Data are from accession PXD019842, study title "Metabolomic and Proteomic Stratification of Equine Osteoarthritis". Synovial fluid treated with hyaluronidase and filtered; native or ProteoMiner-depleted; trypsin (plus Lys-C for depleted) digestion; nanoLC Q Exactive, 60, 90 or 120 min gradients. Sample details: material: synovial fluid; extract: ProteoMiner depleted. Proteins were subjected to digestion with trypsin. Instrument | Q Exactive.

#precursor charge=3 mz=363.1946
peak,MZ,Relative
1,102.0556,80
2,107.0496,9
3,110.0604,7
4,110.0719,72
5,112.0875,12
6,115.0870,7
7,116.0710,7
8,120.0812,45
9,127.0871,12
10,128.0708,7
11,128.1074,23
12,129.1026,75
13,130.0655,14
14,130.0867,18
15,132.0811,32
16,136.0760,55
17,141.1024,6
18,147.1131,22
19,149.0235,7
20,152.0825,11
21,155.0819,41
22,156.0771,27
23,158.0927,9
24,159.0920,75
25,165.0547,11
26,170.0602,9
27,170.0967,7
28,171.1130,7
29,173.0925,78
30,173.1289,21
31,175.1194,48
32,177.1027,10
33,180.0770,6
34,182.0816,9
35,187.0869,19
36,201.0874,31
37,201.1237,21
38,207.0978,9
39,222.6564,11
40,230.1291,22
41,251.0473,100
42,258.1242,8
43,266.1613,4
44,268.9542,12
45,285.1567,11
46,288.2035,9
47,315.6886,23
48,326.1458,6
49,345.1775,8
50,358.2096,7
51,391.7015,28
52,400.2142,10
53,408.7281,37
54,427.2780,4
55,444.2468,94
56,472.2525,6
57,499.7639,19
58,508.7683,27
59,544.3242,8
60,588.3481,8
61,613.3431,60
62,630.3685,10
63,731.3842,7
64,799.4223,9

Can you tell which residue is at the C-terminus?
Arginine, written R.

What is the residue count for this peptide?
It has 9 residues.

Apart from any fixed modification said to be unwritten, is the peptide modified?
No modifications to list.

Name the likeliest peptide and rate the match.
AEAWGERLR [confident]

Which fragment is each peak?
175.12 = y1 +R | 288.20 = y2 +L | 222.66 = y3++ +R | 630.37 = y5 +GE | 315.69 = y5++ | 408.73 = y6++ +W | 444.25 = y7++ +A | 508.77 = y8++ +E | 201.09 = b2 +AE | 158.09 = y1-NH3 | 427.28 = y3-NH3 | 613.34 = y5-NH3 | 799.42 = y6-NH3 | 400.21 = y6-NH3++ | 499.76 = y8-H2O++ | 173.09 = a2 | 102.06 = immonium E | 112.09 = immonium R-NH3 | 159.09 = immonium W